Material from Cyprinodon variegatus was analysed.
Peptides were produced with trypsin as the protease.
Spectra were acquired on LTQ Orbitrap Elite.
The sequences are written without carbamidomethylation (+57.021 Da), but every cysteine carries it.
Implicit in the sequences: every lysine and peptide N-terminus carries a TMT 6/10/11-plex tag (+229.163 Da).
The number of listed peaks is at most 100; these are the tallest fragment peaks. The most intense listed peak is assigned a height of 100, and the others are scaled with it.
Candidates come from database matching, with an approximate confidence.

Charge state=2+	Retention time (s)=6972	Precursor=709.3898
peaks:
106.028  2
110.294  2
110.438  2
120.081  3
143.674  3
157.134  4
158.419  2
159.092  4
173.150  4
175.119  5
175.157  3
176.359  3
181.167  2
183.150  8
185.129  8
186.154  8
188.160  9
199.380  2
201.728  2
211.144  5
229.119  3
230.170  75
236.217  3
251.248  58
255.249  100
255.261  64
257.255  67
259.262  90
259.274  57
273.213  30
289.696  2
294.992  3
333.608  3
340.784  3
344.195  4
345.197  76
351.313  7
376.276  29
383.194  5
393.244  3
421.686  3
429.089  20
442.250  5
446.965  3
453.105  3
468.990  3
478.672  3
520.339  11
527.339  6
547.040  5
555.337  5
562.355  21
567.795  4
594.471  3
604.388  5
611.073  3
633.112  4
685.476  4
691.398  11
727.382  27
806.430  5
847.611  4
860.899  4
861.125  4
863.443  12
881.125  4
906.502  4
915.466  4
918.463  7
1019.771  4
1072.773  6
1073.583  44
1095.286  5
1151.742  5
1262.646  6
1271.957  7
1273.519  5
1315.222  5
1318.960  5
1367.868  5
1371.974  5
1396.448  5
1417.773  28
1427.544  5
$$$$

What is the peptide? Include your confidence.
DPLGDEWK [high, 99%]

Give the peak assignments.
b1 345.197, whole tag 230.170, y7 1073.583, y1 376.276, p 1417.773, b5 727.382, y2 562.355, y5 863.443, y3 691.398, a3 527.339, b3 555.337, y4 806.430, b2 442.250, int PLGD 383.194, imm W 159.092

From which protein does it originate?
40S ribosomal protein S6 (A0A3Q2FT16), residues 39 to 46.

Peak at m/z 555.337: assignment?
m/z 555.337: b3, the first 3 residues (DPL), charge 1+.

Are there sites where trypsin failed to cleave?
Count: 0.

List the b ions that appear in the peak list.
b1, b2, b3 and b5.